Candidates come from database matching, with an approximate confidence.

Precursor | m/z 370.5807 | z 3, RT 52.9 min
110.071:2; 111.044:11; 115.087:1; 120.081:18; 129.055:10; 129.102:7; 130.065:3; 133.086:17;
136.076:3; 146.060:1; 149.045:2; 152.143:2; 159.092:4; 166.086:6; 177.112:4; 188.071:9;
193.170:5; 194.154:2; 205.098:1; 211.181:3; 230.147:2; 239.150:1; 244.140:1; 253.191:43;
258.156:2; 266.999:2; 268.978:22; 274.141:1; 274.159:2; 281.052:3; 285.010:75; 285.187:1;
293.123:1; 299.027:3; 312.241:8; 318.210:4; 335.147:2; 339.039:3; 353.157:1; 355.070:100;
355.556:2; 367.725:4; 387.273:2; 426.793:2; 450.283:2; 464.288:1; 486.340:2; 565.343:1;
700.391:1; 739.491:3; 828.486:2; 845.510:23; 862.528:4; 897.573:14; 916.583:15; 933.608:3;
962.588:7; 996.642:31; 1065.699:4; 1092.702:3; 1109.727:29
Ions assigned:
ion	m/z
y3 +RVL	387.273
y4 +V	486.340
y6 +PR	739.491
y7(2+) +I	426.793
b2 +TR	258.156
b4-H2O	450.283
parent	1109.727
Top candidate: TRIPRVRVL [0.90]
Molecular formula: C49H92N18O11; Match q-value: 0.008; Source protein: Exosome complex component RRP42 (EXOSC7, Q15024); Precursor neutral mass: 1108.720 Da

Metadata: Taxonomy: Homo sapiens. Sample conditions: material: primary tumor tissue (colon); clinical group: colorectal adenocarcinoma; extract: HLA class I peptides (W6/32 immunoprecipitation). The peptides went into the measurement without being digested by a protease. The measurements were made on Orbitrap Ascend.